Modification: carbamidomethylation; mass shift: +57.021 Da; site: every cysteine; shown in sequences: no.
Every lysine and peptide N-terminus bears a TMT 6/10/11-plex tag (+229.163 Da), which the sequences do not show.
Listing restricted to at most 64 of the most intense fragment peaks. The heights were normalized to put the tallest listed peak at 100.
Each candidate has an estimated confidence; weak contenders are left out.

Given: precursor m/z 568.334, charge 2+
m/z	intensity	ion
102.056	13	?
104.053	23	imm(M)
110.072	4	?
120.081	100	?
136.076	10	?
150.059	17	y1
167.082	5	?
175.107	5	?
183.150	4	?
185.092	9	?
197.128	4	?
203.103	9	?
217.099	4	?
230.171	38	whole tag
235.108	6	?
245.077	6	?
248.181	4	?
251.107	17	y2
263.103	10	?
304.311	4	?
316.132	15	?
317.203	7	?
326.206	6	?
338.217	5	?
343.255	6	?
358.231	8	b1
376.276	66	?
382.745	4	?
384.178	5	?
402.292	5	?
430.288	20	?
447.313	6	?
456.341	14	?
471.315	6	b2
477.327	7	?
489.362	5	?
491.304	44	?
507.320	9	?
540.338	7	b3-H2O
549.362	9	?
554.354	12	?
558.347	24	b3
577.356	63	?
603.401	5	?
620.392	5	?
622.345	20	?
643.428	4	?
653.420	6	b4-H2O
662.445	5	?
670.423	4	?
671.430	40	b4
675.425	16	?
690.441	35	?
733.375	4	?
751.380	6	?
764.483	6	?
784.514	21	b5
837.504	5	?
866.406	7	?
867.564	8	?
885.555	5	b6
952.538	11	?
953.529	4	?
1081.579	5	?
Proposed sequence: QLSLLTTM 99%
Modifications: only the fixed ones
Chemical formula: C47[13C]4H91N10[15N]O15S
Calculated mass: 1134.6521 Da
Intensity explained: 24%
Cleavages seen: 7 of 7
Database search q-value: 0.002
From protein: Vitamin D-binding protein (Gc, A0A8I5ZW66)
Location: 202-209
Species: Rattus norvegicus
Observed mass: 1134.653 Da
Termini: one end was not made by the enzyme
Order taken from the database: none

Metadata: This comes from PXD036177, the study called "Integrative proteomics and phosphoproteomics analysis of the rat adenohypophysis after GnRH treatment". The material is from Rattus norvegicus. Recorded for this sample: material: adenohypophysis; multiplexed conditions: negative control and GnRH (gonadorelin) treated. Digestion was done with trypsin. The instrument was Q Exactive HF, and the fragmentation method was HCD.